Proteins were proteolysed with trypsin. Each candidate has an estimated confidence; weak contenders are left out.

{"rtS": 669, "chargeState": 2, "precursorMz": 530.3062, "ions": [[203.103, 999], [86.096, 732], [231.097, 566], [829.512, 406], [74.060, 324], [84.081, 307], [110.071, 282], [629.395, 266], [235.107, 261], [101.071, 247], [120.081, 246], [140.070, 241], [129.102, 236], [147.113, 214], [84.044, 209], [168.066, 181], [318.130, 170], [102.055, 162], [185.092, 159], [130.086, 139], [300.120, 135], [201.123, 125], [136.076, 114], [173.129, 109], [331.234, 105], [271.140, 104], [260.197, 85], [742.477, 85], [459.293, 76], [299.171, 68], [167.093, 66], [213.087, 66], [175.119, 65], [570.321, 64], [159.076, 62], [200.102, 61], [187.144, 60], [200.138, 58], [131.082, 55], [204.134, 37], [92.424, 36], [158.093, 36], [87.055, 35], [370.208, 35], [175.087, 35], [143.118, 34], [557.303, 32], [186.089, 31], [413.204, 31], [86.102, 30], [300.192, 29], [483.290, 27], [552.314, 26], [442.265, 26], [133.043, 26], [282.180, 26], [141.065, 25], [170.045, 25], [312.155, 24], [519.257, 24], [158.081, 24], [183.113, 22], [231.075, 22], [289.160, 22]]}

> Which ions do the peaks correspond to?
a2 203.103
imm L/I 86.096
b2 231.097
y8 829.512
a1 74.060
imm K-NH3 84.081
y6 629.395
imm Q 101.071
y1-H2O 129.102
y1 147.113
imm E-H2O 84.044
b3 318.130
imm E 102.055
y1-NH3 130.086
b3-H2O 300.120
int(SL) 201.123
int(SL-CO) 173.129
y3 331.234
int(AQA) 271.140
y2 260.197
y7 742.477
y4 459.293
int(VAQ) 299.171
b2-H2O 213.087
int(AQ) 200.102
int(VAQA) 370.208
b4-H2O 413.204
int(SLV) 300.192
y4-NH3 442.265
int(SLV-H2O) 282.180
int(SL-H2O) 183.113

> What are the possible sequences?
TESLVAQALK
Confidence: 99%
Could also be: none found

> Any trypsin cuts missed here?
Zero missed sites.

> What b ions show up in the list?
b2 and b3.

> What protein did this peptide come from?
DNA-directed RNA polymerase subunit omega (rpoZ, P60325, Helicobacter pylori), residues 6 to 15.

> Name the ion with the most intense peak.
The peak at m/z 203.103 comes from a2, that is, the first 2 residues (TE), charge 1+, minus CO.